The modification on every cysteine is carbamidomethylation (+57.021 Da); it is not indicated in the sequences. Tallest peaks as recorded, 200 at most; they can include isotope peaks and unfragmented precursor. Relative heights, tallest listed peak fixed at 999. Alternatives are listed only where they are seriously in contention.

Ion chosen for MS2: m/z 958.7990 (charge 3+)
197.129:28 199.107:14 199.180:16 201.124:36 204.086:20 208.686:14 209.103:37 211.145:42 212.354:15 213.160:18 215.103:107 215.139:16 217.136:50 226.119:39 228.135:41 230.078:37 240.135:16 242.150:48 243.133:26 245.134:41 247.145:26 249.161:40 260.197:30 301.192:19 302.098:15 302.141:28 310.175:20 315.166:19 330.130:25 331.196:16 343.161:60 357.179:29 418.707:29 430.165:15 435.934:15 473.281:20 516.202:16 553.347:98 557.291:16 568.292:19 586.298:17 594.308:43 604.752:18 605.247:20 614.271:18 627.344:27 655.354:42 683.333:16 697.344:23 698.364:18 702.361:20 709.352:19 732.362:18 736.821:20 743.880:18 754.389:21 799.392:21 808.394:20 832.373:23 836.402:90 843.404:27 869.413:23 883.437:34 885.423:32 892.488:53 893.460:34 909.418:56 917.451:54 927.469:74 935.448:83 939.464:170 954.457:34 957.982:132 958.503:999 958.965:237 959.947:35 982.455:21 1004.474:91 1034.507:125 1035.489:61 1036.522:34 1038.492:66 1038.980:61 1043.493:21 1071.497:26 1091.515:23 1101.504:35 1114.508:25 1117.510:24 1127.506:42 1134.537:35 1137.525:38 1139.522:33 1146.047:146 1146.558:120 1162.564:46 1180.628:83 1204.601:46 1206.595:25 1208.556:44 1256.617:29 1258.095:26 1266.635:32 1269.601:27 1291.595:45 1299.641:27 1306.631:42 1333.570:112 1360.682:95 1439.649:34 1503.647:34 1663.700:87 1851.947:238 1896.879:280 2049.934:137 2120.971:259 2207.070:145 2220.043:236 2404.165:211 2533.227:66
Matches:
1) NDLQLAVASEAENLSDAEERCEGLIK 0.90
Calculated monoisotopic mass: 2873.3713 Da
Error: +1.4 ppm
Intensity explained: 20%
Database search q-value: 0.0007
Residues whose order the peaks leave open: N1-D2, S9-E10, A11-D16, A17-L24, I25-K26
Ion assignments:
ion	m/z
b2+	230.078
int(AVA)	242.150
y2+	260.197
a3+	315.166
int(EAE)	330.130
b3+	343.161
int(DLQ)	357.179
y6-NH3+	702.361
y14-H2O++	808.394
y16++	917.451
y21-NH3++	1137.525
y21++	1146.047
y10+	1204.601
y23-NH3++	1258.095
y23++	1266.635
y18+	2049.934
y19+	2120.971
y20+	2220.043
y22+	2404.165

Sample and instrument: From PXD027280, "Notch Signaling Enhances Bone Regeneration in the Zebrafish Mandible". Biological source: Danio rerio. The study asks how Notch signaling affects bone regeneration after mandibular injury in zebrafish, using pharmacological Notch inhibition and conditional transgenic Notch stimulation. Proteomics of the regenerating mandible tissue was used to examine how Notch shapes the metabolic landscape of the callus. The sample: material: regenerating mandible tissue. Cleavage enzyme: trypsin. Data acquired on Q Exactive HF. Multiply charged fragments may be listed at their singly charged m/z, since the data were charge-deconvoluted.